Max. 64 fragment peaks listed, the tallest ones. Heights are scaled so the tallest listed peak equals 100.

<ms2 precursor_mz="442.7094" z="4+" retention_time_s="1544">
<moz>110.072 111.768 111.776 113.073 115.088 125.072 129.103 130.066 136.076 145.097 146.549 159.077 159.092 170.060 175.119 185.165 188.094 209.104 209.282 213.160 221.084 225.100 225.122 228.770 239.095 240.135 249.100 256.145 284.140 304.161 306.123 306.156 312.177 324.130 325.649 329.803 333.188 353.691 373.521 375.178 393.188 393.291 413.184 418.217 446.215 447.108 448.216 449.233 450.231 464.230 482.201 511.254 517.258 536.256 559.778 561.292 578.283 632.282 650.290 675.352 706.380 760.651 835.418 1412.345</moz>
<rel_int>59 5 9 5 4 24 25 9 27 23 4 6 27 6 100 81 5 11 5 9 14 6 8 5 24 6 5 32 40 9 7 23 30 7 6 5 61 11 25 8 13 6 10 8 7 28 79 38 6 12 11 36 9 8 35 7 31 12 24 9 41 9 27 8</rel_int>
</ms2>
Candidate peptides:
  PAHSAADPWEKEHHR 90%
Molecular formula: C77H110N26O23
Precursor error: -8.6 ppm
Protein match: Protein PIMREG (PIMREG, Q9BSJ6)
Residues: 148-162
Organism: Homo sapiens
Neutral mass: 1766.808 Da
Order not fixed by the main ion series: P1-H3, A6-D7
Identified fragments:
ion	m/z
immonium H	110.072
int. SA	159.077
immonium W	159.092
y1	175.119
b4-H2O²⁺	188.094
int. AH	209.104
int. HS	225.100
y3²⁺	225.122
int. PW-CO	256.145
int. PW	284.140
b3	306.156
y2	312.177
b7²⁺	325.649
y5²⁺	353.691
y8³⁺	373.521
b4-H2O	375.178
b4	393.188
int. PWE	413.184
y6²⁺	418.217
b5-H2O	446.215
y3	449.233
b5	464.230
y7²⁺	511.254
b6-H2O	517.258
y8²⁺	559.778
y4	578.283
b7-H2O	632.282
b7	650.290
y5	706.380
y6	835.418

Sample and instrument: The sample analysed here came from Homo sapiens. How were the ions fragmented? By HCD.